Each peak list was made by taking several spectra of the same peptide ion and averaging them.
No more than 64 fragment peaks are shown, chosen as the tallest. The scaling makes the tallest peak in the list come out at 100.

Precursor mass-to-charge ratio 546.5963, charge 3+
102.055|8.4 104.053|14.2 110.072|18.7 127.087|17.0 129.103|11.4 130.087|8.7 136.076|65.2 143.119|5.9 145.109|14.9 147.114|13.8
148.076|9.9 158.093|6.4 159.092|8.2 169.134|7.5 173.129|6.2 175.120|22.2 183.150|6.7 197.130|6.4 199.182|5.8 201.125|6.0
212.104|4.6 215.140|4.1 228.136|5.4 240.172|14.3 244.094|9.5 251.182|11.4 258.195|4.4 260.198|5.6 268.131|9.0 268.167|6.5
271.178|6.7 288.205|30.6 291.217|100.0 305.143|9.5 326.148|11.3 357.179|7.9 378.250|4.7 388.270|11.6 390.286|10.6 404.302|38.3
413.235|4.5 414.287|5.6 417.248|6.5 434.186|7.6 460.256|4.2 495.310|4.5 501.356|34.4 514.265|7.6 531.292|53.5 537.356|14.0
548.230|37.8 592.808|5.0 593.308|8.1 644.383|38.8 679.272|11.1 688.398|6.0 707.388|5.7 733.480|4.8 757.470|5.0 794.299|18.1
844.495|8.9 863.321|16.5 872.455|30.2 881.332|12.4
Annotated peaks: 175.120 [y1 +R], 288.205 [y2 +I], 417.248 [y3 +E], 531.292 [y4 +N], 644.383 [y5 +I], 757.470 [y6 +L], 844.495 [y7 +S], 305.143 [b1 +(+144.10)-C(+57.02)], 434.186 [b2 +E], 548.230 [b3 +N], 679.272 [b4 +M], 794.299 [b5 +D], 881.332 [b6 +S], 158.093 [y1-17], 271.178 [y2-17], 514.265 [y4-17], 863.321 [b6-18], 357.179 [int(INE)], 102.055 [E immonium], 104.053 [M immonium], 145.109 [intact tag]
First choice: (+144.10)-C(+57.02)ENMDSLINEIR [0.99]
Modifications: an iTRAQ 4-plex tag on the N-terminus and carbamidomethylation on C1; Intensity explained: 37%; Bonds covered: 11 of 11; Stretches of unproven order: none

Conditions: This one is from Plasmodium falciparum. Fragmentation type: HCD.